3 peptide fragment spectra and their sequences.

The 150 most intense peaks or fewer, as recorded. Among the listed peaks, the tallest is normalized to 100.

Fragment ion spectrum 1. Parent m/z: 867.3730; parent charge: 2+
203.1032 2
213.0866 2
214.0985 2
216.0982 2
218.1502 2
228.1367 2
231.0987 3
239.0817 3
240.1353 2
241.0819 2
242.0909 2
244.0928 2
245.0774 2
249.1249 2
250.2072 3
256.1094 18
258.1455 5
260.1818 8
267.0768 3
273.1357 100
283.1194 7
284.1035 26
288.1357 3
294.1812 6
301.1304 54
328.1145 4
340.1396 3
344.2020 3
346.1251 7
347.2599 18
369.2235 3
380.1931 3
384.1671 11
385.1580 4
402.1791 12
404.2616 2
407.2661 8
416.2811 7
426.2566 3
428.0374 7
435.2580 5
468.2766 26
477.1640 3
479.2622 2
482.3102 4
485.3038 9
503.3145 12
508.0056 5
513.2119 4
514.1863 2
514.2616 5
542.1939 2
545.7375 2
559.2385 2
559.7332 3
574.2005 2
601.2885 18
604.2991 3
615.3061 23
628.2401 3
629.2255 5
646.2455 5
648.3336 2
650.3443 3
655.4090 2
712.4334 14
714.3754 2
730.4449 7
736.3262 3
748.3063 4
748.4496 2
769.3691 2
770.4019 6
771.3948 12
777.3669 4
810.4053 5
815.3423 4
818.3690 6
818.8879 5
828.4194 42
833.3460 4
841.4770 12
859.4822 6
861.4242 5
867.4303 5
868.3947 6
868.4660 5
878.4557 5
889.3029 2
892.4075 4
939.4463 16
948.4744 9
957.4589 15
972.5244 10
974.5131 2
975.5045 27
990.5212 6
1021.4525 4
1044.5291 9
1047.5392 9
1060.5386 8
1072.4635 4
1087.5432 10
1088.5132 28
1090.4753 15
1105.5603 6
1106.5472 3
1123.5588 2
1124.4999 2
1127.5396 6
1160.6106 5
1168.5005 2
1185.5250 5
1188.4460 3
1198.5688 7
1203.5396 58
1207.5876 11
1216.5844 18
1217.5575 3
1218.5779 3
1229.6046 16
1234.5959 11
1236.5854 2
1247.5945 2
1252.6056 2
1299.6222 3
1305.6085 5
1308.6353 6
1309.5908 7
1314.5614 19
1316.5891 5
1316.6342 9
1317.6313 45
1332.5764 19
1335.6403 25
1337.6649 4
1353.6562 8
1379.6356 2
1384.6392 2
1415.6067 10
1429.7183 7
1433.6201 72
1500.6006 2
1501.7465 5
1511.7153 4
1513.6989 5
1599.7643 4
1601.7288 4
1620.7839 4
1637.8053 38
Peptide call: NWTEDMEGGISS(+79.97)PVK(+4.03) - 98%
Modified residues: phosphorylation on S12 and a SILAC label on K15 | Matched intensity: 53% | Protein match: Nuclear factor 1 C-type (NFIC, P08651)
Ions assigned:
  203.10 int. TE-CO
  213.09 int. TE-H2O
  228.14 int. GGI
  231.10 int. TE
  240.14 int. GIS-H2O
  244.09 int. EGG
  245.08 int. ED
  250.21 y2
  258.15 int. GIS
  273.14 a2
  283.12 b2-H2O
  284.10 b2-NH3
  288.14 int. WT
  301.13 b2
  328.11 int. TED-H2O
  346.13 int. TED
  347.26 y3
  384.17 b3-H2O
  385.16 b3-NH3
  402.18 b3
  416.28 y4-H3PO4
  477.16 int. TEDM
  503.31 y5-H3PO4
  513.21 b4-H2O
  514.19 b4-NH3
  514.26 y4
  601.29 y5
  628.24 b5-H2O
  629.23 b5-NH3
  646.25 b5
  714.38 y6
  730.44 y8-H3PO4
  771.39 y7
  810.41 y8-H2O
  828.42 y8
  859.48 y9-H3PO4
  889.30 b7-NH3
  939.45 y9-H2O
  957.46 y9
  990.52 y10-H3PO4
  1088.51 y10
  1105.56 y11-H3PO4
  1185.53 y11-H2O
  1203.54 y11
  1234.60 y12-H3PO4
  1314.56 y12-H2O
  1332.58 y12
  1335.64 y13-H3PO4
  1415.61 y13-H2O
  1433.62 y13

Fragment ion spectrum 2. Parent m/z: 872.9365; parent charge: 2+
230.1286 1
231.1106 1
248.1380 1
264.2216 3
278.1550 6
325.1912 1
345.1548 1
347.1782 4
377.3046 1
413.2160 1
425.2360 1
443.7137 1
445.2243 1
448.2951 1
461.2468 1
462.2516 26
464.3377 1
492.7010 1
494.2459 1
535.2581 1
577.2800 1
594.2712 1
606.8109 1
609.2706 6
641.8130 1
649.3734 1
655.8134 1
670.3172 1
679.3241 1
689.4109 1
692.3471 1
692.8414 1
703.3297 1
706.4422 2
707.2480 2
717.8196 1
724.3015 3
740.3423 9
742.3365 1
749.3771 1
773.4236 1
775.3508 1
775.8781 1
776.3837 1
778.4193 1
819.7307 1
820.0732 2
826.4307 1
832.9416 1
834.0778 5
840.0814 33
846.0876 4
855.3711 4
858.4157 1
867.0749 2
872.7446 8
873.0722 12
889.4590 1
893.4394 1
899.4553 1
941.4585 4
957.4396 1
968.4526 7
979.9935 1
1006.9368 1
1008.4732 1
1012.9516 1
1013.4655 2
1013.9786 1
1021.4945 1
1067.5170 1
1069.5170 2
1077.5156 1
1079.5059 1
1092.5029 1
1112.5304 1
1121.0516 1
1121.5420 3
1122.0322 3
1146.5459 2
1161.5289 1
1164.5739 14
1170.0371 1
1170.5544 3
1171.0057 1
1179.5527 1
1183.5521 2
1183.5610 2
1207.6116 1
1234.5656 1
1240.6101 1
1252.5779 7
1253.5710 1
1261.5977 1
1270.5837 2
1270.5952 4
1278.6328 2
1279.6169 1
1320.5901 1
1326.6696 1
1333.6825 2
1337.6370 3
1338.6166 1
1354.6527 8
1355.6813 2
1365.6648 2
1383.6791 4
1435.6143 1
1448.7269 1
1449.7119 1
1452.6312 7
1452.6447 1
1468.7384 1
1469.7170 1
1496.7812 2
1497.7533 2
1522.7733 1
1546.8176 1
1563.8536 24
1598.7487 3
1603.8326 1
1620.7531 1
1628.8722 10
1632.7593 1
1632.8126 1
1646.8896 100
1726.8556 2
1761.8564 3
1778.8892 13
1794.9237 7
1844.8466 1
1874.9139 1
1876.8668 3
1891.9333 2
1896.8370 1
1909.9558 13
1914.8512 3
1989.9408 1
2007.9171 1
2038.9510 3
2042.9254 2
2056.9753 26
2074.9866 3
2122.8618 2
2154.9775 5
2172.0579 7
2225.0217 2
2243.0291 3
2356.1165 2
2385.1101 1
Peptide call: T(+79.97)PPR(+6.02)WAEDQNSLLK(+4.03) - 90%
Modified residues: phosphorylation on T1, a heavy SILAC label on R4 and a SILAC label on K14 | Matched intensity: 11%
Ions assigned:
  264.22 y2
  278.16 b3-H3PO4
  377.30 y3
  464.34 y4
  535.26 b9-H3PO4²⁺
  689.41 y6-NH3
  692.35 b12-H3PO4²⁺
  706.44 y6
  773.42 y13-H2O²⁺
  826.43 b7-H3PO4
  941.46 b8-H3PO4
  1069.52 b9-H3PO4
  1183.56 b10-H3PO4
  1207.61 y10
  1270.60 b11-H3PO4
  1383.68 b12-H3PO4
  1496.78 b13-H3PO4
  1546.82 y13-NH3
  1563.85 y13

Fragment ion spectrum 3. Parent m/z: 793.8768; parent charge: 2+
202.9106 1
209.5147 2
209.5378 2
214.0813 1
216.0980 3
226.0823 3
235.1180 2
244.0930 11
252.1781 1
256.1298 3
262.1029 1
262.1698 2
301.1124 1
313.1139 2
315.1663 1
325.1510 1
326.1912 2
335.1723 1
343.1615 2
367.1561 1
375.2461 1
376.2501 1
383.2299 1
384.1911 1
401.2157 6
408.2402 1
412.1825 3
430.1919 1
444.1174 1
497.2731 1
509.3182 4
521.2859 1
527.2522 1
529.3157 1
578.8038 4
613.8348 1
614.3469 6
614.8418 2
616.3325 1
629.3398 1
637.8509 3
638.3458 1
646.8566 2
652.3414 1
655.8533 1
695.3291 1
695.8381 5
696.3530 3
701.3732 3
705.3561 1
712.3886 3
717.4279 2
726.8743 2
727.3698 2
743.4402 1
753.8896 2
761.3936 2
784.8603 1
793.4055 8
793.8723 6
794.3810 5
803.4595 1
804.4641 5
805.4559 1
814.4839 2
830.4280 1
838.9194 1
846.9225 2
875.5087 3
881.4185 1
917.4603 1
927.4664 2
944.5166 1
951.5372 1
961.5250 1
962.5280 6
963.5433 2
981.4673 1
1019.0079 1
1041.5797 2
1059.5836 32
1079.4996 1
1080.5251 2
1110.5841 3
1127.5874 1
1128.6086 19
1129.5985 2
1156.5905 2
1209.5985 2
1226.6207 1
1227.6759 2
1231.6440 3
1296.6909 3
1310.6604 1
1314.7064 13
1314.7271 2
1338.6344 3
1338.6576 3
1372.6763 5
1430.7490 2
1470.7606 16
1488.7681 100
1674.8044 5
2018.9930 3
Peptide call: SSSVS(+79.97)PSASFR(+6.02)GAEK(+4.03) - 99%
Modified residues: phosphorylation on S5, a heavy SILAC label on R11 and a SILAC label on K15 | Matched intensity: 34% | Protein match: Transducin-like enhancer protein 4 (TLE4, Q04727)
Ions assigned:
  244.09 b3-H2O
  256.13 int. PSA
  262.10 b3
  262.17 y2-H2O
  343.16 b4-H2O
  408.24 y4
  430.19 b5-H3PO4
  521.29 y10-H2O²⁺
  527.25 b6-H3PO4
  614.35 y12-H3PO4²⁺
  701.37 y14-H3PO4²⁺
  717.43 y6
  784.86 parent-H2O²⁺
  793.87 parent²⁺
  794.38 parent²⁺ isotope
  804.46 y7
  875.51 y8
  944.52 y9-H2O
  962.53 y9
  1041.58 y10-H2O
  1059.58 y10
  1128.61 y11-H3PO4
  1209.60 b13-H3PO4
  1227.68 y12-H3PO4
  1314.71 y13-H3PO4
  1338.63 b14-H3PO4

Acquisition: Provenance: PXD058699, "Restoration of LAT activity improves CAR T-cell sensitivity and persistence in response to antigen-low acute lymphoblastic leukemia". Species sampled: Homo sapiens. Digestion protease: trypsin. Instrument: Q Exactive HF-X. The peak lists were processed by MaxQuant, which moves fragments of known charge to their 1+ m/z.